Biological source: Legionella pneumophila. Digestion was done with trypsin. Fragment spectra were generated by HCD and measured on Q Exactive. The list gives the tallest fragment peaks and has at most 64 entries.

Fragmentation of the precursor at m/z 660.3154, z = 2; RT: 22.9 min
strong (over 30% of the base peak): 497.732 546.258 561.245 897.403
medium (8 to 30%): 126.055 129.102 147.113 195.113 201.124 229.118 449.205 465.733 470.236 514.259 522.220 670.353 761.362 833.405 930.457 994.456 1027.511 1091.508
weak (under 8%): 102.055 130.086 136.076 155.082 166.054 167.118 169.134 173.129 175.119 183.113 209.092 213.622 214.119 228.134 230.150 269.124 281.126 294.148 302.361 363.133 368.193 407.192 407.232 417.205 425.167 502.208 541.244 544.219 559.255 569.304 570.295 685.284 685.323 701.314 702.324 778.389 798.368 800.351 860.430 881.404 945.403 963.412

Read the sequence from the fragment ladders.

The precursor at m/z 660.3154 with charge 2+ has a neutral mass of 1318.616 Da.

Reading from the C-terminal end, the y series starts at water plus a proton (19.018):
y1 147.113: +128.095 = K
y2 294.148: +147.035 = M(+15.99)
y3 407.232: +113.084 = L/I
y4 570.295: +163.063 = Y
y5 685.323: +115.028 = D
y6 800.351: +115.028 = D
y7 897.403: +97.052 = P
y8 994.456: +97.053 = P
y9 1091.508: +97.052 = P
Last y -> MH+ (whole peptide): 228.12 = possibly D + L/I, or E + V

Partial sequence: [228.12 Da]PPPDDYLM(ox)K. L stands for leucine or isoleucine, which have the same mass.

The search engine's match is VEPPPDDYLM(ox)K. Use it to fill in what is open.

The gap of 228.12 is VE, calculated 228.111.
Whole peptide: calculated 1318.612 Da, measured 1318.616.

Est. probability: 0.99
Fragment assignments: 147.113 = y1, 294.148 = y2, 407.232 = y3, 570.295 = y4, 685.323 = y5, 800.351 = y6, 897.403 = y7, 449.205 = y7^2+, 994.456 = y8, 497.732 = y8^2+, 1091.508 = y9, 546.258 = y9^2+, 229.118 = b2, 129.102 = y1-18, 130.086 = y1-17, 230.150 = y2-64, 833.405 = y7-64, 417.205 = y7-64^2+, 930.457 = y8-64, 465.733 = y8-64^2+, 1027.511 = y9-64, 514.259 = y9-64^2+, 201.124 = a2, 167.118 = PP-28 internal, 195.113 = PP internal, 407.192 = PPPD internal, 425.167 = PPDD internal, 522.220 = PPPDD internal, 685.284 = PPPDDY internal, 701.314 = PPDDYL internal, 102.055 = Imm-E, 136.076 = Imm-Y